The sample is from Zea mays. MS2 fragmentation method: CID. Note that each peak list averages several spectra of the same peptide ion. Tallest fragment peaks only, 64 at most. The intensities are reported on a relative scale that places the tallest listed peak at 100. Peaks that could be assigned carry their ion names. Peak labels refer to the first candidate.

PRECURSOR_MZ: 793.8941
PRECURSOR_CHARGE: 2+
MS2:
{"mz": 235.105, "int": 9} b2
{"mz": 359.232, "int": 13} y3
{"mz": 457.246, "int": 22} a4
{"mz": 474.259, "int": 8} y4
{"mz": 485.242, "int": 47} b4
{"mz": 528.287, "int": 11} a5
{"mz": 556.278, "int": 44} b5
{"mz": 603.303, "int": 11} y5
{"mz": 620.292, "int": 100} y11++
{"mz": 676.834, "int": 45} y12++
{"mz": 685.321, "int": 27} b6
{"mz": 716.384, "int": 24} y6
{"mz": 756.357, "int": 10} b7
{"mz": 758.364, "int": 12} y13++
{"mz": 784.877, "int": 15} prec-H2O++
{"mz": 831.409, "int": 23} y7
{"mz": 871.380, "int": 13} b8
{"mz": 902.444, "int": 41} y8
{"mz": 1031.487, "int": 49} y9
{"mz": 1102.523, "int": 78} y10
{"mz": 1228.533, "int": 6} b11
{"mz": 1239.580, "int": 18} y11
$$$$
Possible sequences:
1) AYLHAEADIEDALR | almost certain, 99%
Share of listed intensity explained: 100%
Backbone bonds with an ion: 11 of 13